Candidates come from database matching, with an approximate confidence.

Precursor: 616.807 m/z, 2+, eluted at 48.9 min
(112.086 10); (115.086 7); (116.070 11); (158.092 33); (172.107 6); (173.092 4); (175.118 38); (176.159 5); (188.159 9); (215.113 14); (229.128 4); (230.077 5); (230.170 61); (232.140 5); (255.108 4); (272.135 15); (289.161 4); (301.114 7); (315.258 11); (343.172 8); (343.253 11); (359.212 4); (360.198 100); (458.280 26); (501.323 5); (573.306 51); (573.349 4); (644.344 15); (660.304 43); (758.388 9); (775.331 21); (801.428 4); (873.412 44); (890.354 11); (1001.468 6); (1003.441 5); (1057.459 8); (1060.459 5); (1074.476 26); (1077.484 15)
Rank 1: [+229.1629]-LDDANDAGGR, 99%
Calculated monoisotopic mass: 1231.5996 Da
Cleavages seen: 9 of 9
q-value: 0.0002
Order taken from the database: none
Peak annotations:
112.086: imm R-NH3
158.092: y1-NH3
175.118: y1
215.113: y2-NH3
230.077: int ND
230.170: cleaved tag
232.140: y2
272.135: y3-NH3
289.161: y3
301.114: int DAN
315.258: a1
343.172: y4-NH3
343.253: b1
360.198: y4
458.280: b2
573.306: b3
644.344: b4
660.304: y7
758.388: b5
775.331: y8
873.412: b6
890.354: y9
1001.468: b8

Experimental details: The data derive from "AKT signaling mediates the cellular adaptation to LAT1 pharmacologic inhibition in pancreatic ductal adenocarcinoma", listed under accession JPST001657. Sample from Homo sapiens. Proteins were digested with trypsin. Run on Q Exactive.